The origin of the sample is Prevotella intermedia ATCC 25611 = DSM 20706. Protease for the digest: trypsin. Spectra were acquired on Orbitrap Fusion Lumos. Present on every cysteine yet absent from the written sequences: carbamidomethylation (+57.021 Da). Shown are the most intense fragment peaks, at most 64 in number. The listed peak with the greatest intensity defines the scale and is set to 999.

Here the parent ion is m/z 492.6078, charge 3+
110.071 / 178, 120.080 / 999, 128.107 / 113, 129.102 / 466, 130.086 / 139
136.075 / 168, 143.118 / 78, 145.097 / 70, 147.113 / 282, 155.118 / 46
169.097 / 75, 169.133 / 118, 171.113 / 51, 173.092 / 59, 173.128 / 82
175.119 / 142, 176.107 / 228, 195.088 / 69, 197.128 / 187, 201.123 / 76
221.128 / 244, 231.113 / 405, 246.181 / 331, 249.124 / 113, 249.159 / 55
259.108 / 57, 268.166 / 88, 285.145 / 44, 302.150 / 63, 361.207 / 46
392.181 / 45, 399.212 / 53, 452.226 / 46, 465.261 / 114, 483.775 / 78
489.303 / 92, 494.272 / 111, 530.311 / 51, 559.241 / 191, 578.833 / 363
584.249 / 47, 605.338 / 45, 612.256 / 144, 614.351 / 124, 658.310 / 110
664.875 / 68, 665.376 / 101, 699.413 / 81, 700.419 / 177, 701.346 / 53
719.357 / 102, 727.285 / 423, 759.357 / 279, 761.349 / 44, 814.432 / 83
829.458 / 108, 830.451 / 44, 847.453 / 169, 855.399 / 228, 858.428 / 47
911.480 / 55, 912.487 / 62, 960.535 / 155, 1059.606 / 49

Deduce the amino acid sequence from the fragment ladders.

Precursor: m/z 492.6078; charge: 3+; neutral mass: 1474.802 Da.

Reading from the C-terminal end, the y series starts at water plus a proton (19.018):
y1 147.113: +128.095 = K
y2 246.181: +99.068 = V
y3 361.207: +115.026 = D
y4 489.303: +128.096 = K
y6 719.357: +230.054 = maybe D + D
y7 847.453: +128.096 = K
y8 960.535: +113.082 = L/I
y9 1059.606: +99.071 = V
Subtract the last y ion from the whole peptide (MH+): 416.20 = an open gap

Together the steps give [gap 416.20]VLK[gap 230.054]KDVK, with each open stretch written as its mass. Mass does not tell L from I, so L stands for either.

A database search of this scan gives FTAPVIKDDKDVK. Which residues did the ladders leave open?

The gap of 416.20 is FTAP, calculated 416.206.
The gap of 230.054 is DD, calculated 230.054.
The whole peptide comes to 1474.803 Da, against 1474.802 measured.

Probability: 99%
Peaks accounted for: 120.080 -> imm(F) | 129.102 -> y1-H2O | 130.086 -> y1-NH3 | 145.097 -> int. TA-CO | 147.113 -> y1 | 169.097 -> int. AP | 169.133 -> int. PV-CO | 173.092 -> int. TA | 197.128 -> int. PV | 221.128 -> a2 | 231.113 -> b2-H2O | 246.181 -> y2 | 249.124 -> b2 | 268.166 -> int. APV | 302.150 -> b3-H2O | 361.207 -> y3 | 489.303 -> y4 | 530.311 -> y9++ | 578.833 -> y10++ | 614.351 -> y11++ | 664.875 -> y12++ | 665.376 -> y12++ iso1 | 701.346 -> y6-H2O | 719.357 -> y6 | 847.453 -> y7 | 960.535 -> y8 | 1059.606 -> y9
Likely interfering peptide: QFGDATVTVCHSR (3+), giving 175.119 -> y1 | 399.212 -> y3 | 559.241 -> y4 | 658.310 -> y5 | 759.357 -> y6 | 858.428 -> y7